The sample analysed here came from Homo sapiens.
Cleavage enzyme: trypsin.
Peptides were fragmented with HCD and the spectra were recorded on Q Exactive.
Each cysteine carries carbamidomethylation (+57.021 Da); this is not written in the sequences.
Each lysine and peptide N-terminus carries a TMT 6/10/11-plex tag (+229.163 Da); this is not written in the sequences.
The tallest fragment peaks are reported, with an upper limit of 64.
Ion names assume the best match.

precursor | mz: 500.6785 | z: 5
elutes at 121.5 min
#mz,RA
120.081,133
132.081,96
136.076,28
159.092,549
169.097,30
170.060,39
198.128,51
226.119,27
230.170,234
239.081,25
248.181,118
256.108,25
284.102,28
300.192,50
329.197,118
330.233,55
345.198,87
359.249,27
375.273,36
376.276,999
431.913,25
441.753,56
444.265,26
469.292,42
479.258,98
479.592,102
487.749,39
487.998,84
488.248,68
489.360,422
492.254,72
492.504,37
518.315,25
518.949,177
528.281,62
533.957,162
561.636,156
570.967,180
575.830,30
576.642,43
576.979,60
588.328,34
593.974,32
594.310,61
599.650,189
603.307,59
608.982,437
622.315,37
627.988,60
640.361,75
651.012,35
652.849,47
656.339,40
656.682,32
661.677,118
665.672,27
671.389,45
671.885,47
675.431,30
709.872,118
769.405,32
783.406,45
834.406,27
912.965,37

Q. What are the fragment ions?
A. 376.276 y1; 489.360 y2; 345.198 b1; 444.265 b2; 329.197 b4^2; 441.753 b6^2; 479.258 b11^3; 528.281 b12^3; 570.967 b13^3; 912.965 b14^2; 608.982 b14^3; 359.249 y1-NH3; 640.361 b4-NH3; 588.328 b9-NH3^2; 652.849 b10-NH3^2; 709.872 b11-NH3^2; 783.406 b12-NH3^2; 226.119 int PQ; 120.081 immonium F; 159.092 immonium W; 230.170 tag ion; 479.592 b11^3 M+1

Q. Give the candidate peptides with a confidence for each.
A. DVGRPQPGRENFQNWLK (0.99)

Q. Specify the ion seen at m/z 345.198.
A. m/z: 345.198 | Ion: b1 | Description: the first residue (D), charge 1+